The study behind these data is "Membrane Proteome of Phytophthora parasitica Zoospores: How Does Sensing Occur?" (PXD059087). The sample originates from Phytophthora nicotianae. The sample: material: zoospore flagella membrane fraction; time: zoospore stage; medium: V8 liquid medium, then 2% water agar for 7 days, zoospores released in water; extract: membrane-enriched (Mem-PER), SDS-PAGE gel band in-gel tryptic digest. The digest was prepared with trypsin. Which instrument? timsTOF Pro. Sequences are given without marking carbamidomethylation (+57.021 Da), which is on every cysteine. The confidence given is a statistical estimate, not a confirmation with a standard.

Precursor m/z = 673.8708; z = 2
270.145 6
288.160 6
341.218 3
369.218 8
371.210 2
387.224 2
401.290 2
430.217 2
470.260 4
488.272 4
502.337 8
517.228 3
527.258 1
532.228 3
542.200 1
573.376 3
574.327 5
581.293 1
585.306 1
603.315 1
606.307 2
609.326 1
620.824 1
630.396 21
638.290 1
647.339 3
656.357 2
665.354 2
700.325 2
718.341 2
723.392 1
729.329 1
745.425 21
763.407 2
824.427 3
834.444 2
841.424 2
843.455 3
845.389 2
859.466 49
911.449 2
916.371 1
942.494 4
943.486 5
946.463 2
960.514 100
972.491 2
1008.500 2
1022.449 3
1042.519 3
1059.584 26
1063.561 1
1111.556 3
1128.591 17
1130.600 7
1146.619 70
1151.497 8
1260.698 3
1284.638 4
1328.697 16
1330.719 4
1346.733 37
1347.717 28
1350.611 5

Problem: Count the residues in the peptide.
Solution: The peptide has 13 residues.

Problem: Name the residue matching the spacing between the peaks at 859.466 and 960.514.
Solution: The gap equals 101.048 and corresponds to threonine (T), which has a residue mass of 101.048.

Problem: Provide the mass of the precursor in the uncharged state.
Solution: First m/z − 1.00728, then × 2: 1345.727 Da.

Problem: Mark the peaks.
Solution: {"b3-H2O": 270.145, "b3": 288.160, "b4-H2O": 369.218, "b4": 387.224, "y3": 401.290, "b5-H2O": 470.260, "b5": 488.272, "y4": 502.337, "y5": 573.376, "y6": 630.396, "parent-NH3(2+)": 665.354, "b7-NH3": 700.325, "y7": 745.425, "y8": 859.466, "y9-H2O": 942.494, "y9-NH3": 943.486, "b10": 946.463, "y9": 960.514, "b11-NH3": 1042.519, "y10": 1059.584, "y11-H2O": 1128.591, "y11": 1146.619, "parent": 1346.733}

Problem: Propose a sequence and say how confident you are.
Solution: SISVTNDGATILR
Estimated confidence: very strong

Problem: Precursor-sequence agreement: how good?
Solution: The m/z calculates to 673.8673, so the error is +5.1 ppm.